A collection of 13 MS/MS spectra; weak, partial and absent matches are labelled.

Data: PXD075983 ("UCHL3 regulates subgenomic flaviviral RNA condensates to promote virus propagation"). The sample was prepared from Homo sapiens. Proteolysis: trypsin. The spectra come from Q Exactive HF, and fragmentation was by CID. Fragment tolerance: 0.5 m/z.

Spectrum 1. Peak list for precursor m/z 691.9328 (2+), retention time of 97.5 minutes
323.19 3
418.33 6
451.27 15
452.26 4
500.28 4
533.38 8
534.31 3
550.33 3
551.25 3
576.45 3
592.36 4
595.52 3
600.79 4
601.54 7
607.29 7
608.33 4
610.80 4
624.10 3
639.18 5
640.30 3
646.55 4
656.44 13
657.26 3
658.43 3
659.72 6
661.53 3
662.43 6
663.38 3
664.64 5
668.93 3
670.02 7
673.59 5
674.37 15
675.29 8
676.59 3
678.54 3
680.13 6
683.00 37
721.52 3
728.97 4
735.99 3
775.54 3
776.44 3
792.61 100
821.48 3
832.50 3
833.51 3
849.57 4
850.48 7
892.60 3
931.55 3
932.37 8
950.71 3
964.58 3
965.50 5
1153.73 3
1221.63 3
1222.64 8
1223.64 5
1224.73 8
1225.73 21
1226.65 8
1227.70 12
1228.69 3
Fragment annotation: 451.27 (y1), 550.33 (y2), 849.57 (y5), 964.58 (y6), 418.33 (b1), 533.38 (b2), 662.43 (b3), 775.54 (b4), 931.55 (b6), 452.26 (y1 isotope), 534.31 (b2 isotope), 663.38 (b3 isotope)
Ranked matches: {"[TMTpro]-LDELGVK[TMTpro] at M+1": "almost certain, 98%"}
Calculated mass: 1380.8474 Da
Share of listed intensity explained: 13%
Protein match: Histone-lysine N-methyltransferase, H3 lysine-79 specific (DOT1L, Q8TEK3)
Organism: Homo sapiens
Order not shown by the fragments: none

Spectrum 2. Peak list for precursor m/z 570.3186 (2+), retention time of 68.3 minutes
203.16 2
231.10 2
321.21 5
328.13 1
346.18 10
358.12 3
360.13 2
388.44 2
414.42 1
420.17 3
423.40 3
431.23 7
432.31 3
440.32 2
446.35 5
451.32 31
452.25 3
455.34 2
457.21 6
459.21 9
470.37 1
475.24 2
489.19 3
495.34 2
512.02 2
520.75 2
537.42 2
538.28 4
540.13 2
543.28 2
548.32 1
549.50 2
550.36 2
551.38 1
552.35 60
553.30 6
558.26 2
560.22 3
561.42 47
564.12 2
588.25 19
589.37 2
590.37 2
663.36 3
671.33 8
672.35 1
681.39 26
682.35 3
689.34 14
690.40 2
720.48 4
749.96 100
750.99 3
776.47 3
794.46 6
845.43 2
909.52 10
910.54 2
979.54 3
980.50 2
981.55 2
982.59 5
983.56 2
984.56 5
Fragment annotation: 451.32 (y1), 552.35 (y2), 681.39 (y3), 794.46 (y4), 909.52 (y5), 455.34 (y5++), 520.75 (y6++), 231.10 (b2), 346.18 (b3), 459.21 (b4), 588.25 (b5), 689.34 (b6), 663.36 (y3-H2O), 776.47 (y4-H2O), 328.13 (b3-H2O), 671.33 (b6-H2O), 203.16 (a2), 431.23 (a4), 560.22 (a5), 561.42 (parent-H2O++), 452.25 (y1 isotope), 553.30 (y2 isotope), 589.37 (b5 isotope), 672.35 (b6-H2O isotope), 682.35 (y3 isotope), 690.40 (b6 isotope), 910.54 (y5 isotope)
Ranked matches: {"VMDLETK[TMTpro]": "almost certain, 99%"}
Calculated mass: 1138.6229 Da
Share of listed intensity explained: 59%
Protein match: NHL repeat-containing protein 2 (NHLRC2, Q8NBF2)
Organism: Homo sapiens
Order not shown by the fragments: none

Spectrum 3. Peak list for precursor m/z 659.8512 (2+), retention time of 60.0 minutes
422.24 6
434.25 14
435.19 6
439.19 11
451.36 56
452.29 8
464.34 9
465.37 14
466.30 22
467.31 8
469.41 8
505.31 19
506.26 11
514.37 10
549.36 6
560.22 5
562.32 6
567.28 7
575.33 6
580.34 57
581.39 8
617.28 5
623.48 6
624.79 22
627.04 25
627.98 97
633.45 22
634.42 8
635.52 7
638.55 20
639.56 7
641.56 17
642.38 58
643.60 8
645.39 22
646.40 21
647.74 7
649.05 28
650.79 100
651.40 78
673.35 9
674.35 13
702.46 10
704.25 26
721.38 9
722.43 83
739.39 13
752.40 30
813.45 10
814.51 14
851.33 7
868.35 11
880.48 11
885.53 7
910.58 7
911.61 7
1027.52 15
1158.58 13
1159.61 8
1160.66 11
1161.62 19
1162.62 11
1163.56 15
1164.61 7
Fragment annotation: 451.36 (y1), 580.34 (y2), 651.40 (y3), 752.40 (y4), 880.48 (y5), 1027.52 (y6), 514.37 (y6++), 439.19 (b3), 567.28 (b4), 739.39 (b6), 868.35 (b7), 434.25 (y1-NH3), 562.32 (y2-H2O), 422.24 (b3-NH3), 549.36 (b4-H2O), 721.38 (b6-H2O), 851.33 (b7-NH3), 650.79 (parent-H2O++), 435.19 (y1-NH3 isotope), 452.29 (y1 isotope), 581.39 (y2 isotope)
Ranked matches: {"QYFQTAEK[TMTpro]": "almost certain, 99%"}
Calculated mass: 1317.6890 Da
Share of listed intensity explained: 38%
Protein match: Double-strand break repair protein MRE11 (MRE11, P49959)
Organism: Homo sapiens
Order not shown by the fragments: Q1-Y2

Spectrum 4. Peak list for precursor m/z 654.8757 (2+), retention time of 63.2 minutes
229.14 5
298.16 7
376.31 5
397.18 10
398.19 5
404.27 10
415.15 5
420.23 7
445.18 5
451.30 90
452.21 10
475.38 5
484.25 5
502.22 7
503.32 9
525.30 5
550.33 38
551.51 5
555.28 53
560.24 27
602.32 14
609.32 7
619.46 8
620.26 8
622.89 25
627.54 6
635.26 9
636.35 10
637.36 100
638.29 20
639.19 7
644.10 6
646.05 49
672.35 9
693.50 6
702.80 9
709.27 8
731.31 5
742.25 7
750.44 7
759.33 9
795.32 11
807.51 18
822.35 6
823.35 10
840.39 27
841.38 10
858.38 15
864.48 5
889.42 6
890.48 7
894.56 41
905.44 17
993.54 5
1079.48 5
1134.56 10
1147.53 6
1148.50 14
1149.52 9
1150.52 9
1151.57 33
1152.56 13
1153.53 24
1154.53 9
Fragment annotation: 451.30 (y1), 550.33 (y2), 637.36 (y3), 750.44 (y4), 807.51 (y5), 404.27 (y5++), 894.56 (y6), 993.54 (y7), 229.14 (b2), 415.15 (b4), 502.22 (b5), 672.35 (b7), 759.33 (b8), 858.38 (b9), 619.46 (y3-H2O), 298.16 (b3-H2O), 397.18 (b4-H2O), 484.25 (b5-H2O), 742.25 (b8-NH3), 840.39 (b9-H2O), 731.31 (a8), 646.05 (parent-H2O++), 452.21 (y1 isotope), 551.51 (y2 isotope), 638.29 (y3 isotope)
Ranked matches: {"NNSVSGLSVK[TMTpro]": "almost certain, 99%"}
Calculated mass: 1307.7370 Da
Share of listed intensity explained: 54%
Protein match: Probable ATP-dependent RNA helicase DDX20 (DDX20, Q9UHI6)
Organism: Homo sapiens
Order not shown by the fragments: none

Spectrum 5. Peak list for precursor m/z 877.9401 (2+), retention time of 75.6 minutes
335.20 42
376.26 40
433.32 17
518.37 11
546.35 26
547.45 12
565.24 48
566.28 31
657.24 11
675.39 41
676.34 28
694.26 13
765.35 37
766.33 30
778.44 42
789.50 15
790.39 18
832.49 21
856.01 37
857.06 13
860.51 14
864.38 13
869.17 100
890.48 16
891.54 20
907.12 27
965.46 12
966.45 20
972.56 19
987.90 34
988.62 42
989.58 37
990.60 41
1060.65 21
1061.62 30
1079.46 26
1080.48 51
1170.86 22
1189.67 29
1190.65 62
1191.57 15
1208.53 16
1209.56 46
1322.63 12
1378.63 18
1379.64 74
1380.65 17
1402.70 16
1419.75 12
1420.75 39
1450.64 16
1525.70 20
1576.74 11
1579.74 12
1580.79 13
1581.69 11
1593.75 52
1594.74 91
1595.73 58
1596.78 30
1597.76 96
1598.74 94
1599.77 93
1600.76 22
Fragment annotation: 335.20 (y2), 565.24 (y4), 694.26 (y5), 765.35 (y6), 864.38 (y7), 965.46 (y8), 1079.46 (y9), 1208.53 (y10), 1378.63 (y12), 376.26 (b1), 433.32 (b2), 546.35 (b3), 675.39 (b4), 789.50 (b5), 890.48 (b6), 1060.65 (b8), 1189.67 (b9), 1419.75 (b11), 1579.74 (b12), 972.56 (b7-NH3), 1402.70 (b11-NH3), 518.37 (a3), 547.45 (b3 isotope), 1580.79 (b12 isotope)
Ranked matches: {"[TMTpro]-AGLENTVAETEC[Carbamidomethyl]R at M+1": "almost certain, 98%"}
Calculated mass: 1752.8637 Da
Share of listed intensity explained: 25%
Protein match: Keratin, type I cytoskeletal 13 (KRT13, P13646)
Organism: Homo sapiens
Order not shown by the fragments: T10-E11

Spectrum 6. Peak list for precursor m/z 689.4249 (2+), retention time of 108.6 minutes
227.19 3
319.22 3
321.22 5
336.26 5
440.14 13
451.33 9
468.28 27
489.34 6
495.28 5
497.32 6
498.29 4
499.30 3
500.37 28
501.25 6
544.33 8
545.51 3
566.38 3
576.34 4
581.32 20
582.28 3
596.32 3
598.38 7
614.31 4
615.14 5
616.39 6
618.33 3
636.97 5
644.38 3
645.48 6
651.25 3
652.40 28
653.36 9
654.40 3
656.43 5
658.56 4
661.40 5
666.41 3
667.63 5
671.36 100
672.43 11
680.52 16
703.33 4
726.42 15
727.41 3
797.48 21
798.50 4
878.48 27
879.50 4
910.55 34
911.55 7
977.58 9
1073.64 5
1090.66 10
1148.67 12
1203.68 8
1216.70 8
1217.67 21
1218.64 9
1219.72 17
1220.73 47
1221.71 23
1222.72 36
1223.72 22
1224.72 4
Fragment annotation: 500.37 (y4), 726.42 (y6), 797.48 (y7), 910.55 (y8), 468.28 (b1), 581.32 (b2), 652.40 (b3), 878.48 (b5), 977.58 (b6), 1090.66 (b7), 1203.68 (b8), 440.14 (a1), 680.52 (parent-H2O++), 501.25 (y4 isotope), 582.28 (b2 isotope), 653.36 (b3 isotope), 727.41 (y6 isotope), 798.50 (y7 isotope), 879.50 (b5 isotope), 911.55 (y8 isotope)
Ranked matches: {"[TMTpro]-YIAPEVLLR": "about even, 50%", "[TMTpro]-YIAPEVILR": "about even, 50%"}
Mass alone cannot separate the I and L versions.

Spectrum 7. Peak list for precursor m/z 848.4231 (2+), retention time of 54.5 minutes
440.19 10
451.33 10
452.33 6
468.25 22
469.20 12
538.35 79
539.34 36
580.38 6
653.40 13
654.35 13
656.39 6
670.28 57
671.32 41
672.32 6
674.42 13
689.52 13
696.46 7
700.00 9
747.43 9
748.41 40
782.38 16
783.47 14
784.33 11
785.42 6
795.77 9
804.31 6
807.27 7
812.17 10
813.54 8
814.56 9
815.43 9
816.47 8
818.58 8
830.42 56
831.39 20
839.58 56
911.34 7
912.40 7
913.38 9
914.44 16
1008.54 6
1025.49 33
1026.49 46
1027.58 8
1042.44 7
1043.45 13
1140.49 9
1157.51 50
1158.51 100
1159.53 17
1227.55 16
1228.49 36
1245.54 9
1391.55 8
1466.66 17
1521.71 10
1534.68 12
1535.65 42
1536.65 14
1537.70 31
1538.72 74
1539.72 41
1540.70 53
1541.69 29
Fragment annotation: 451.33 (y1), 538.35 (y2), 653.40 (y3), 782.38 (y4), 911.34 (y5), 1025.49 (y6), 1140.49 (y7), 1227.55 (y8), 468.25 (b1), 670.28 (b3), 913.38 (b5), 1042.44 (b6), 1157.51 (b7), 1008.54 (y6-NH3), 440.19 (a1), 539.34 (y2 isotope)
Ranked matches: {"[TMTpro]-YSDNEEDSK[TMTpro] at M+1": "almost certain, 98%"}
Calculated mass: 1693.8292 Da
Share of listed intensity explained: 28%
Protein match: Lamina-associated polypeptide 2, isoforms beta/gamma (TMPO, P42167)
Organism: Homo sapiens
Order not shown by the fragments: none

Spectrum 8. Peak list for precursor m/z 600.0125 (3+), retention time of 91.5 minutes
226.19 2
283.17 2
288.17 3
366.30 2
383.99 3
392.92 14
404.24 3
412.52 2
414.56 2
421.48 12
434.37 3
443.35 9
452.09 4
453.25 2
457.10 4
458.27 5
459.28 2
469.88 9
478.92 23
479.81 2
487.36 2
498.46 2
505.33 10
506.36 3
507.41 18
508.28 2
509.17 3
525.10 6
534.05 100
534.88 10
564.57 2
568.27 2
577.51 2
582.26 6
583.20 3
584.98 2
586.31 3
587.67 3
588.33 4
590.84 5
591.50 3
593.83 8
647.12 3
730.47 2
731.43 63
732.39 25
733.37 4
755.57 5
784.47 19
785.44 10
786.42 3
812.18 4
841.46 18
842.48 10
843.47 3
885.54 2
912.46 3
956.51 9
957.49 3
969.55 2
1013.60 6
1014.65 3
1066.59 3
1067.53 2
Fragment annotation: 288.17 (y2), 458.27 (y4), 586.31 (y5), 784.47 (y7), 392.92 (y7++), 841.46 (y8), 421.48 (y8++), 912.46 (y9), 969.55 (y10), 1066.59 (y11), 534.05 (y11++), 404.24 (b1), 505.33 (b2), 731.43 (b4), 885.54 (b6), 443.35 (b6++), 956.51 (b7), 478.92 (b7++), 1013.60 (b8), 507.41 (b8++), 755.57 (b13++), 487.36 (b2-H2O), 469.88 (b7-H2O++), 593.83 (parent-H2O+++), 506.36 (b2 isotope), 732.39 (b4 isotope), 785.44 (y7 isotope), 842.48 (y8 isotope), 957.49 (b7 isotope), 1014.65 (b8 isotope), 1067.53 (y11 isotope)
Ranked matches: {"[TMTpro]-VTPEPGAGPTQGLLR at M+1": "almost certain, 99%"}
Calculated mass: 1796.0117 Da
Share of listed intensity explained: 80%
Protein match: Transcriptional repressor p66-alpha (GATAD2A, Q86YP4)
Organism: Homo sapiens
Order not shown by the fragments: P3-E4, P9-T10, G12-L13, L14-R15

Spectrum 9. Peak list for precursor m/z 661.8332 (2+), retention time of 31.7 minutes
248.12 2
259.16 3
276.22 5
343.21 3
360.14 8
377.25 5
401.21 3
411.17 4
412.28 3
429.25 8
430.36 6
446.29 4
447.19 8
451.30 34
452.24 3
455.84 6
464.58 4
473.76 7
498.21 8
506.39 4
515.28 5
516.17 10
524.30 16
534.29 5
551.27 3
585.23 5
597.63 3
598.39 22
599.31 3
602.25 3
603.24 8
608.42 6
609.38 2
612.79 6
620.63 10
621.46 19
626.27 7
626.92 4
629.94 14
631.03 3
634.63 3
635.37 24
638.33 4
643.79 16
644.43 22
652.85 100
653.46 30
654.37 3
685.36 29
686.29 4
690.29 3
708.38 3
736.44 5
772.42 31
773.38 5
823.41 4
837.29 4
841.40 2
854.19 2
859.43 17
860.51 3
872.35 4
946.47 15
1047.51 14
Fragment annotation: 451.30 (y1), 598.39 (y2), 685.36 (y3), 772.42 (y4), 859.43 (y5), 946.47 (y6), 473.76 (y6++), 1047.51 (y7), 524.30 (y7++), 276.22 (b2), 377.25 (b3), 551.27 (b5), 638.33 (b6), 872.35 (b8), 841.40 (y5-H2O), 259.16 (b2-NH3), 360.14 (b3-NH3), 446.29 (b4-H2O), 447.19 (b4-NH3), 534.29 (b5-NH3), 248.12 (a2), 652.85 (parent-H2O++), 452.24 (y1 isotope), 599.31 (y2 isotope), 686.29 (y3 isotope), 773.38 (y4 isotope), 860.51 (y5 isotope)
Ranked matches: {"QFTSSSSM[Oxidation]K[TMTpro]": "almost certain, 99%"}
Calculated mass: 1321.6509 Da
Share of listed intensity explained: 57%
Order not shown by the fragments: Q1-F2

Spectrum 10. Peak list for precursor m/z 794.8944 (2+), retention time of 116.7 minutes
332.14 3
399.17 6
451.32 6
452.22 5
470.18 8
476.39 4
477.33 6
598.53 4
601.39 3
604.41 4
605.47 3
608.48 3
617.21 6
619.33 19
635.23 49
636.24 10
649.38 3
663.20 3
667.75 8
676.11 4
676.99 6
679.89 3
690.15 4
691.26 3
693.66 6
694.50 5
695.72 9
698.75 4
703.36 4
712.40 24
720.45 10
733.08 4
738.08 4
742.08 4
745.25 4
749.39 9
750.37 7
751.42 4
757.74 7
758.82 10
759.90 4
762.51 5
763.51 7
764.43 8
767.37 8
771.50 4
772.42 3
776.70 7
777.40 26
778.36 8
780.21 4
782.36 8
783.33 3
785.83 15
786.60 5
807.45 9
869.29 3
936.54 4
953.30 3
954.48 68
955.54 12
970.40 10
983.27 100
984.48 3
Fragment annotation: 635.23 (y6), 782.36 (y7), 869.29 (y8), 970.40 (y9), 619.33 (b3), 720.45 (b4), 807.45 (b5), 954.48 (b6), 617.21 (y6-H2O), 601.39 (b3-H2O), 703.36 (b4-NH3), 936.54 (b6-H2O), 785.83 (parent-H2O++), 636.24 (y6 isotope), 783.33 (y7 isotope), 955.54 (b6 isotope)
Ranked matches: {"[TMTpro]-QSVTSFPDADAF": "more likely than not, 80%", "other": "less likely, 20%"}

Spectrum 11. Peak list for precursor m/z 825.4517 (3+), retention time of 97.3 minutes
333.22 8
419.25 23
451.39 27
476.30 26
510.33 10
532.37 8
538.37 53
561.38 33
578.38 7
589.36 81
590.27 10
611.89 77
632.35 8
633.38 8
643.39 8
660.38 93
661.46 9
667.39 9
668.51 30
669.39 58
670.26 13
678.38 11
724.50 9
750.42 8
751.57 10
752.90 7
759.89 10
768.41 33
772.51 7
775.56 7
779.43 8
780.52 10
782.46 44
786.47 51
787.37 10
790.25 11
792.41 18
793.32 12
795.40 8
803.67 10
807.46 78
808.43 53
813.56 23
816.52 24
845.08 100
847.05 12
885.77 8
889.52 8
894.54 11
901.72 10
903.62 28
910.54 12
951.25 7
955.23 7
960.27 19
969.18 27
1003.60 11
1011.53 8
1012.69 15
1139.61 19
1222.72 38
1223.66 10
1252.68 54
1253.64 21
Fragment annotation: 451.39 (y1), 538.37 (y2), 669.39 (y3), 782.46 (y4), 910.54 (y5), 1222.72 (y8), 611.89 (y8++), 668.51 (y9++), 845.08 (y12++), 901.72 (y13++), 786.47 (b7), 1011.53 (b9), 1139.61 (b10), 1252.68 (b11), 847.05 (b15++), 903.62 (b16++), 969.18 (b17++), 1012.69 (b18++), 768.41 (b7-H2O), 561.38 (b10-H2O++), 894.54 (b16-H2O++), 1003.60 (b18-H2O++), 670.26 (y3 isotope), 787.37 (b7 isotope), 1223.66 (y8 isotope), 1253.64 (b11 isotope)
Ranked matches: {"FSHLTSLPQQLPSQQLMSK[TMTpro]": "almost certain, 99%"}
Calculated mass: 2473.3324 Da
Share of listed intensity explained: 54%
Protein match: La-related protein 1 (LARP1, Q6PKG0)
Organism: Homo sapiens
Order not shown by the fragments: F1-S6, P8-Q9, P12-Q14

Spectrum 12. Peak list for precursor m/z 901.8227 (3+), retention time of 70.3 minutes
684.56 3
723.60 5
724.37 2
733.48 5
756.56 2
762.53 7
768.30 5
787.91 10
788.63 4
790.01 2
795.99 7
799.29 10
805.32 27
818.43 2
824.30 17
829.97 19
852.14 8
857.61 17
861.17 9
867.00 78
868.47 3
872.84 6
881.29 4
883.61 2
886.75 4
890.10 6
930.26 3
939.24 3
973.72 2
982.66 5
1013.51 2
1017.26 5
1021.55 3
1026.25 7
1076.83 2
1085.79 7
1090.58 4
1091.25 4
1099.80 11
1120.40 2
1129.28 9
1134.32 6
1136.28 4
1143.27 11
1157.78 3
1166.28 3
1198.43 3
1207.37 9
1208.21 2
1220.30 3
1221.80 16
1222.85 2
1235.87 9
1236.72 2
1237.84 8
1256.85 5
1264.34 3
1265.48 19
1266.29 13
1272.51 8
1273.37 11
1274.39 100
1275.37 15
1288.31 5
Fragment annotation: 1129.28 (y11), 1013.51 (b6), 787.91 (b8++), 1099.80 (b14++), 1143.27 (b15++), 1207.37 (b16++), 805.32 (b16+++), 1235.87 (b17++), 824.30 (b17+++), 867.00 (b18+++)
Ranked matches: {"[TMTpro]-QTRPILK[TMTpro]EQSSSSFSQGQS": "almost certain, 99%"}
Calculated mass: 2702.4485 Da
Share of listed intensity explained: 31%
Protein match: Keratin, type I cytoskeletal 16 (KRT16, P08779)
Organism: Homo sapiens
Order not shown by the fragments: Q1-L6, K7-E8, Q9-F14

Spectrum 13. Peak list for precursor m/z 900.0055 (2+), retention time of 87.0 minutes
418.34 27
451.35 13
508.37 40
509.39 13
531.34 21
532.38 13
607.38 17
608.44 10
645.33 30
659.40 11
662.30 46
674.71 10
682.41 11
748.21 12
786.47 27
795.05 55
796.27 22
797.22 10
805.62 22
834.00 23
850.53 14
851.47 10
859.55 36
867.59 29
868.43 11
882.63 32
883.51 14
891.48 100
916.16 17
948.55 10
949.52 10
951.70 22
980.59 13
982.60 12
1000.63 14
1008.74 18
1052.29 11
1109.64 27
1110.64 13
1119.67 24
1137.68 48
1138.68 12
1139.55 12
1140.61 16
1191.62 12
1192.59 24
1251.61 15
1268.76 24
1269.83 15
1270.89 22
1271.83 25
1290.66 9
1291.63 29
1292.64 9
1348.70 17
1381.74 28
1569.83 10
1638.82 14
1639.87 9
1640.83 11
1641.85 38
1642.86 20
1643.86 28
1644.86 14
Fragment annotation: 451.35 (y1), 508.37 (y2), 607.38 (y3), 851.47 (y5), 980.59 (y6), 1140.61 (y7), 1268.76 (y8), 1381.74 (y9), 418.34 (b1), 531.34 (b2), 659.40 (b3), 948.55 (b5), 1192.59 (b7), 1291.63 (b8), 1348.70 (b9), 1251.61 (y8-NH3), 891.48 (parent-H2O++), 509.39 (y2 isotope), 1269.83 (y8 isotope), 1292.64 (b8 isotope)
Ranked matches: {"[TMTpro]-LIQC[Carbamidomethyl]EN[Deamidated]EVGK[TMTpro]": "more likely than not, 75%", "[TMTpro]-LIQC[Carbamidomethyl]ENEVGK[TMTpro] at M+1": "less likely, 10%"}
Either deamidation, or the instrument picked a heavier isotope.
Protein match: Nonsense-mediated mRNA decay factor SMG7 (SMG7, Q92540)
Organism: Homo sapiens